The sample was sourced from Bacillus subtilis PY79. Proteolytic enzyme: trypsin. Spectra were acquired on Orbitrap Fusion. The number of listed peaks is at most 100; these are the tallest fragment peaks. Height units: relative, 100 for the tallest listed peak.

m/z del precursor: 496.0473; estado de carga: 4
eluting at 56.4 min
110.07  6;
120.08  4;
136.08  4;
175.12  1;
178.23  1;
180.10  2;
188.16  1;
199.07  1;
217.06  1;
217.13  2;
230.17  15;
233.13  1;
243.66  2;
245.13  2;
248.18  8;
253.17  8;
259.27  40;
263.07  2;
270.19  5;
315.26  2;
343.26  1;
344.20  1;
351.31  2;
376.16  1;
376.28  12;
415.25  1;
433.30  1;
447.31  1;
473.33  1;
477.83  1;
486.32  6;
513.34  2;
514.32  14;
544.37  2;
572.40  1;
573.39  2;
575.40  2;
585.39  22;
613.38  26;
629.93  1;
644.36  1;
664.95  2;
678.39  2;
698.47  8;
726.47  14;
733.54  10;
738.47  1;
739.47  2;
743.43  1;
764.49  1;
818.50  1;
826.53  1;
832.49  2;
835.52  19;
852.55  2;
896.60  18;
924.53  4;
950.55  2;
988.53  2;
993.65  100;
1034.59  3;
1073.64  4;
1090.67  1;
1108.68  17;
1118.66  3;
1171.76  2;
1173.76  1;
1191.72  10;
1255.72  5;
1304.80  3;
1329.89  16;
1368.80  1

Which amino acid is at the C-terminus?
The residue is lysine (K).

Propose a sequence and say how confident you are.
IRPFVLM[Oxidation]DPYK[TMT6plex]K[TMT6plex]
Probability correct: 99%

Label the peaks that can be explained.
y4 (993.65), b5 (613.38), a5 (585.39), y3 (896.60), y5 (1108.68), whole tag (230.17), b4 (514.32), b6 (726.47), y1 (376.28), y6-64 (1191.72), y2 (733.54), b2-17 (253.17), a6 (698.47), a4 (486.32), y6 (1255.72), b2 (270.19), immonium Y (136.08), immonium F (120.08), b8-64 (924.53), y7-64 (1304.80), PF internal (245.13), M[Oxidation]D internal (263.07), PF-28 internal (217.13), b8 (988.53), b3-18^2 (175.12), y7 (1368.80), y5-18 (1090.67), PFV internal (344.20), LM[Oxidation]D internal (376.16)

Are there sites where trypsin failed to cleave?
1, on the C-terminal side of K11.

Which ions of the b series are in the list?
b2, b4, b5, b6 and b8.

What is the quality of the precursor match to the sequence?
The m/z should be 496.0482 in theory, so the error is -1.8 ppm.